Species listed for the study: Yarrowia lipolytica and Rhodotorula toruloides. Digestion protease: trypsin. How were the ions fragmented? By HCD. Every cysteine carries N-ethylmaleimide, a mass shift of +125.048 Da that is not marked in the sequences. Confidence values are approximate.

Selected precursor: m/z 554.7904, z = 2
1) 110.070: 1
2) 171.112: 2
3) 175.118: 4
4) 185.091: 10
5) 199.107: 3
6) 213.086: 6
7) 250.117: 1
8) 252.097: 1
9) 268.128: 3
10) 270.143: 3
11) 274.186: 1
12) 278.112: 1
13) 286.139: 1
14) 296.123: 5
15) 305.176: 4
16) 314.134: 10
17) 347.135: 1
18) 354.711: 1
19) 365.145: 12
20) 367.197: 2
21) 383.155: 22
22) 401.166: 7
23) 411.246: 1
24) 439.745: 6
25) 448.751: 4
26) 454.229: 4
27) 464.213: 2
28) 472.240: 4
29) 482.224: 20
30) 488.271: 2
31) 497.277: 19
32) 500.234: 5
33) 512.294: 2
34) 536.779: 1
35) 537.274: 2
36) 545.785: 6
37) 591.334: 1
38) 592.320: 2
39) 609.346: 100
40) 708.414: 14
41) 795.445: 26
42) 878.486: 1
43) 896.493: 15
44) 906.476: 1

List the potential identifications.
DPTSVPTHVR, 0.99

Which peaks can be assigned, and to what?
ion	m/z
y1	175.118
y2	274.186
y3	411.246
y4	512.294
y5	609.346
y5^2	305.176
y6	708.414
y6^2	354.711
y7	795.445
y8	896.493
y8^2	448.751
y9^2	497.277
b2	213.086
b3	314.134
b4	401.166
b5	500.234
y5-H2O	591.334
y5-NH3	592.320
y8-H2O	878.486
y8-H2O^2	439.745
y9-H2O^2	488.271
b3-H2O	296.123
b4-H2O	383.155
b5-H2O	482.224
a2	185.091
a3	286.139
a5	472.240
p-H2O^2	545.785
int. PT-CO	171.112
int. PT	199.107
immonium H	110.070

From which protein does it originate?
Glutamyl-tRNA(Gln) amidotransferase subunit A, mitochondrial (FGENESH: predicted gene_2.644, A0A0K3C7D5, Rhodotorula toruloides), residues 233 to 242; number of other genes with the same peptide: 2.

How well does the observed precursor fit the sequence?
The mass error is -0.9 ppm, as the calculated m/z is 554.7909.

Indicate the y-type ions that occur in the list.
y1, y2, y3, y4, y5, y6, y7, y8 and y9.

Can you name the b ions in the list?
b2, b3, b4 and b5.